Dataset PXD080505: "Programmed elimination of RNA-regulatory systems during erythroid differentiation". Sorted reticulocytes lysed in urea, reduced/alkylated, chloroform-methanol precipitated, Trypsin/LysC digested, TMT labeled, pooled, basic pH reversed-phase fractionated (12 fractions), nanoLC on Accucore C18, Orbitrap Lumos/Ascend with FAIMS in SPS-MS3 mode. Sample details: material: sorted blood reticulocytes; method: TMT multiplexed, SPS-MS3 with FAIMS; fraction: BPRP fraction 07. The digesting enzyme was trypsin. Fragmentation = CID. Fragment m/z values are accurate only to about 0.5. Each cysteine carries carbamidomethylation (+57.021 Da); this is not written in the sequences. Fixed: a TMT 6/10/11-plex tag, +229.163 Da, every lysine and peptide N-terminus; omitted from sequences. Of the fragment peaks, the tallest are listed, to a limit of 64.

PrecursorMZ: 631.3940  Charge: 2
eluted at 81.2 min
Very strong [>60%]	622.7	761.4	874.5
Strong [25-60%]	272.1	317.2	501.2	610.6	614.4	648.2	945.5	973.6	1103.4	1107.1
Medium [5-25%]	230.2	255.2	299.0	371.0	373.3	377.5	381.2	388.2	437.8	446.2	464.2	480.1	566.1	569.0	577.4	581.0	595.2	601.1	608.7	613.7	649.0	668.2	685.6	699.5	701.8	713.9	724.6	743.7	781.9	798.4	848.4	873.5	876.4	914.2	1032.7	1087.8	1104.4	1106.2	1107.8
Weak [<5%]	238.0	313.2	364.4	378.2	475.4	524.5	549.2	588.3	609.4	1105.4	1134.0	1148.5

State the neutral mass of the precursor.
A neutral mass of 1260.773 Da follows from (m/z − 1.00728) × 2.

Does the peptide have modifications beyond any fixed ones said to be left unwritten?
Modifications to report: none.

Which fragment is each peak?
272.1: y2-NH3 | 317.2: b1 | 388.2: y3 | 446.2: b2-H2O | 464.2: b2 | 501.2: y4 | 549.2: a3 | 577.4: b3 | 614.4: y5 | 622.7: prec-H2O 2+ | 761.4: b5 | 798.4: y7 | 874.5: b6 | 945.5: y8 | 973.6: b7

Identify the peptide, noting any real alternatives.
SFLALLVNR 99%

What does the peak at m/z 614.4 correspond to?
The m/z 614.4 peak is y5, meaning the last 5 residues (LLVNR), charge 1+.

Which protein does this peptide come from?
Ectopic P granules protein 5 homolog (Epg5, Q80TA9, Mus musculus), residues 2552 to 2560.

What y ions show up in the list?
y3, y4, y5, y7 and y8.